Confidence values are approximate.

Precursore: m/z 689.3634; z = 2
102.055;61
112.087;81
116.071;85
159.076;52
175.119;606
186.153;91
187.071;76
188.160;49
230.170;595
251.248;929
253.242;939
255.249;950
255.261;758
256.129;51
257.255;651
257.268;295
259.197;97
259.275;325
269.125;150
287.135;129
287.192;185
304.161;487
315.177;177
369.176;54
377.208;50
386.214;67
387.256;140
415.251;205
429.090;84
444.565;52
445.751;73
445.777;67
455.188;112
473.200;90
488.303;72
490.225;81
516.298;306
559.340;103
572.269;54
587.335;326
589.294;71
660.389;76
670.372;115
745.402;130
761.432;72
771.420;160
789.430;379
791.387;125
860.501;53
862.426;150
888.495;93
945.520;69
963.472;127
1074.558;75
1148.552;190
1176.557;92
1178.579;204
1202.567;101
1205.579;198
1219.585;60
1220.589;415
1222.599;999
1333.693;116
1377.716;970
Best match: (tmt)-GQTATTVGEER, probability 99%
Intensity explained: 41%; Backbone bonds with an ion: 9 of 10; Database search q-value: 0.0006; Protein match: Persulfide dioxygenase ETHE1, mitochondrial (ETHE1, A0A3Q2D3Q1); Position in protein: 208-218; Species: Cyprinodon variegatus; Observed mass: 1376.712 Da; Order taken from the database: none
Peak identities: 175.119: y1 | 304.161: y2 | 490.225: y4 | 589.294: y5 | 791.387: y7 | 862.426: y8 | 963.472: y9 | 287.192: b1 | 415.251: b2 | 516.298: b3 | 587.335: b4 | 789.430: b6 | 888.495: b7 | 945.520: b8 | 1074.558: b9 | 287.135: y2-NH3 | 473.200: y4-NH3 | 572.269: y5-NH3 | 670.372: b5-H2O | 771.420: b6-H2O | 259.197: a1 | 387.256: a2 | 488.303: a3 | 559.340: a4 | 761.432: a6 | 860.501: a7 | 1377.716: precursor | 102.055: Imm-E | 112.087: Imm-R-NH3 | 230.170: whole tag

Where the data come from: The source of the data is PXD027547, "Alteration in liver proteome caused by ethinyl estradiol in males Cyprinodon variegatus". Organism: Cyprinodon variegatus. Conditions of this sample: run type: fraction series; material: liver; sex: male; TMT mix: 5 ethinyl estradiol 100 ng/L pools and 5 solvent control (DMSO) pools; time: 7 days exposure. Cleavage enzyme: trypsin. Source instrument: LTQ Orbitrap Elite.